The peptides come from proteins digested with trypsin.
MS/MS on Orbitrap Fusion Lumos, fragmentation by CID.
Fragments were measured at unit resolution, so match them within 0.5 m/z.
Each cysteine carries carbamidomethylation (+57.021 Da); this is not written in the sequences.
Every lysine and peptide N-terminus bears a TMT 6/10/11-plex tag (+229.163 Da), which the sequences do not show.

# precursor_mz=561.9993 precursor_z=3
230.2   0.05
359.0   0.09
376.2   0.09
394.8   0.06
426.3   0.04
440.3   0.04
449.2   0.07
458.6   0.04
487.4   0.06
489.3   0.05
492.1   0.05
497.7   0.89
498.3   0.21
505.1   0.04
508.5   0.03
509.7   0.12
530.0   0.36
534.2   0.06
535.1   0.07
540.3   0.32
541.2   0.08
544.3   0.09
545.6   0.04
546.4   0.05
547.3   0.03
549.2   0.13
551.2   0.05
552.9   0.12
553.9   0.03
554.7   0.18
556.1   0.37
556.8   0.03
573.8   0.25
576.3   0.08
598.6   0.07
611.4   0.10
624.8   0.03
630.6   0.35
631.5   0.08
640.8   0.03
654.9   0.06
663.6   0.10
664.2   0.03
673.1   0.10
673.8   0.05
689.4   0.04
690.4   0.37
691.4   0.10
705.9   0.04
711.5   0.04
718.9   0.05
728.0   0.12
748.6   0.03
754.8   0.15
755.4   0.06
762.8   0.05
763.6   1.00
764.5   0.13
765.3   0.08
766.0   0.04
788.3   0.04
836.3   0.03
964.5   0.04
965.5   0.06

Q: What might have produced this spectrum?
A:
- EKYDNSLK - 0.98

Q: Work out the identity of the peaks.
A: {"b2++ or b1": 359.0, "y1": 376.2, "y2": 489.3, "b4++": 497.7, "b5++": 554.7, "prec-H2O+++": 556.1, "y3": 576.3, "y7++": 663.6, "y4": 690.4, "y4 13C": 691.4}